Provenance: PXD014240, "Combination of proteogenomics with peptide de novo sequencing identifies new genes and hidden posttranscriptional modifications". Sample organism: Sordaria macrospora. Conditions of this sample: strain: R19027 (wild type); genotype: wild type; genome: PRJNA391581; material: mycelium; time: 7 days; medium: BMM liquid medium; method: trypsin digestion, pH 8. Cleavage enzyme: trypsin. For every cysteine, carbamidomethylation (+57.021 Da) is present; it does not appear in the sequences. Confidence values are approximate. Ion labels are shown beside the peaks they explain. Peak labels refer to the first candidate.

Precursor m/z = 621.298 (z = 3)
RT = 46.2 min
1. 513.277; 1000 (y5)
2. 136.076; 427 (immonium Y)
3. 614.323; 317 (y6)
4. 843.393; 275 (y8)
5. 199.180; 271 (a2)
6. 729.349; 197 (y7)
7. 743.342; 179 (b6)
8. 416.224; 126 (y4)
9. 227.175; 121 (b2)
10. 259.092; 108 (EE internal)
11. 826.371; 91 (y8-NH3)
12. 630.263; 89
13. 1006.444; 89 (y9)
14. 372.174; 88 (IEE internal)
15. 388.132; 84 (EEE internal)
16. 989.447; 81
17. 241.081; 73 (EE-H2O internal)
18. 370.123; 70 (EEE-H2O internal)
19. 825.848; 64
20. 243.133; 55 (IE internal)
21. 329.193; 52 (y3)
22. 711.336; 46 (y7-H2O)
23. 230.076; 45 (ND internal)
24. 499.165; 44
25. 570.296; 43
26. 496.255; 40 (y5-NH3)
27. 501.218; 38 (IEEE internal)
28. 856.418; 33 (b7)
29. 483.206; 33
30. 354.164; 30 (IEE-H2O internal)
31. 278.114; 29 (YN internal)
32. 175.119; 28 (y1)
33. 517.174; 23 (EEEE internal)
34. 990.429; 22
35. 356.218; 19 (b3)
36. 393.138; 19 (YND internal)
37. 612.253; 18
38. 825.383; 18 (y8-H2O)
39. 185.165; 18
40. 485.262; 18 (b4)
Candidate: IIEEEELYNDTPSGPR
Conf.: 99%
Alternatives: none close
Intensity explained: 91%
Bonds covered: 12 of 15
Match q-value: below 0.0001
Protein: PX domain-containing protein (SMACR_04449, A0A8S8ZUJ2)
Organism: Sordaria macrospora
Residues whose order the peaks leave open: G14-P15